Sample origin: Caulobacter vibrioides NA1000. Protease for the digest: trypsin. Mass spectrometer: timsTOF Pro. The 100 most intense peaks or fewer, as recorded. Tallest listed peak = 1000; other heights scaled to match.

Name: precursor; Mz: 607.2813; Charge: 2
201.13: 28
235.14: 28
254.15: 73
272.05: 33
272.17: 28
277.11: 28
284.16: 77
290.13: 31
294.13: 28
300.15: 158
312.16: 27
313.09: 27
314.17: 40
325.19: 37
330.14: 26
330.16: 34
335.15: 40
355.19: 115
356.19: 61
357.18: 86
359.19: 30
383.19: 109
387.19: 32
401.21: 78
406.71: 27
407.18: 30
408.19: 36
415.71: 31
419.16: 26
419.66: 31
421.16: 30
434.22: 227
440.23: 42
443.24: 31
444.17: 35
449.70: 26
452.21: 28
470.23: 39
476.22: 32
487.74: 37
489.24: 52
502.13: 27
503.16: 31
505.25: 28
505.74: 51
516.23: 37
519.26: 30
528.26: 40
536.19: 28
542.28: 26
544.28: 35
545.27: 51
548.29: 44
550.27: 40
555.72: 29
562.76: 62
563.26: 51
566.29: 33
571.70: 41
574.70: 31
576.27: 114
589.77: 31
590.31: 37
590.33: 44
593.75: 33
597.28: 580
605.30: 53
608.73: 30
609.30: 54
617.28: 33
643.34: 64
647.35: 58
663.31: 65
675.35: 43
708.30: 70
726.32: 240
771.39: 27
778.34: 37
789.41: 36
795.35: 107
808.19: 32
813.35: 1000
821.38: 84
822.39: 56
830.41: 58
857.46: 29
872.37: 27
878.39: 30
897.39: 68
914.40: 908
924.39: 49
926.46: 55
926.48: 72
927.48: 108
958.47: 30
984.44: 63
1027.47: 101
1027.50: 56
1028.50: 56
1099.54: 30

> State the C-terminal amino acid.
It is arginine (R).

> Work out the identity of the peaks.
* 335.15 = y2 +C[Carbamidomethyl]R
* 434.22 = y3 +V
* 597.28 = y4 +Y
* 726.32 = y5 +E
* 813.35 = y6 +S
* 407.18 = y6^2
* 914.40 = y7 +T
* 1027.50 = y8 +L
* 300.15 = b3 +ADL
* 401.21 = b4 +T
* 617.28 = b6 +SE
* 708.30 = y5-H2O
* 795.35 = y6-H2O
* 897.39 = y7-NH3
* 505.25 = y8-H2O^2
* 505.74 = y8-NH3^2
* 562.76 = y9-H2O^2
* 383.19 = b4-H2O
* 470.23 = b5-H2O
* 312.16 = DLT-H2O internal
* 330.16 = DLT internal
* 563.26 = y9-H2O^2 M+1
* 1028.50 = y8 M+1

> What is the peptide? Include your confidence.
ADLTSEYVC[Carbamidomethyl]R (very strong, 99%)

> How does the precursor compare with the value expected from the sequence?
Taking 607.2795 as the calculated m/z, the error equals +2.9 ppm.

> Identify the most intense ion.
m/z: 813.35 | Ion: y6 | Description: the last 6 residues (SEYVCR), charge 1+

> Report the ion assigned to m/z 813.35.
Assignment for m/z 813.35: y6, i.e. the last 6 residues (SEYVCR), charge 1+.